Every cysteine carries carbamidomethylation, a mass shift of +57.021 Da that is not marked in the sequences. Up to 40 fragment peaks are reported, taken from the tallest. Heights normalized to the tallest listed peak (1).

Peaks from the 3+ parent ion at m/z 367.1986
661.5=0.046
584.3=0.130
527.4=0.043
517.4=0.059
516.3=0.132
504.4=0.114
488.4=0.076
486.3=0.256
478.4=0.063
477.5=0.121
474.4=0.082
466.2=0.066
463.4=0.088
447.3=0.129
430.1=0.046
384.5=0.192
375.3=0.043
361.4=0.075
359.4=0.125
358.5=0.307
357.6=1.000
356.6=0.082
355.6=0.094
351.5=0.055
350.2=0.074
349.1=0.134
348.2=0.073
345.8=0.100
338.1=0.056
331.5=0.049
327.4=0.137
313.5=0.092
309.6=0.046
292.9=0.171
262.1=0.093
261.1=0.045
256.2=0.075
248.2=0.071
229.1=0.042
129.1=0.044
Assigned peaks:
- b2, 256.2
- y4^2, 292.9
- b5^2, 327.4
- precursor-H2O^3, 361.4
- b6^2, 384.5
- y3, 447.3
- b7^2, 477.5
- b4, 516.3
- b4+i, 517.4
- y4, 584.3
Leading candidate: RVPYHNWK (prob. 0.99)
Monoisotopic mass: 1098.5723 Da | Matched intensity: 26% | Bonds covered: 5 of 7 | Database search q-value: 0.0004 | Neutral mass: 1098.574 Da | Order taken from the database: R1-V2, P3-Y4

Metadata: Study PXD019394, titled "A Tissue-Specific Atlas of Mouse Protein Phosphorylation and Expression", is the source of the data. Biological source: Mus musculus. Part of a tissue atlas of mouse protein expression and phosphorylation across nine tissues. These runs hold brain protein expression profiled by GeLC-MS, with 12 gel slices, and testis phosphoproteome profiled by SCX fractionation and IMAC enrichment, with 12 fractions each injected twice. Tissue protein extracts separated by SDS-PAGE (65 µg), gel slices digested in-gel with trypsin; phosphopeptides enriched by SCX fractionation and IMAC; LC-MS/MS on LTQ-Velos-Orbitrap. The sample: run type: fraction series; material: brain; extract: whole proteome, in-gel tryptic digest; fraction: 6. Digestion was done with trypsin. These are CID spectra. Expect fragment mass errors of up to 0.5 m/z.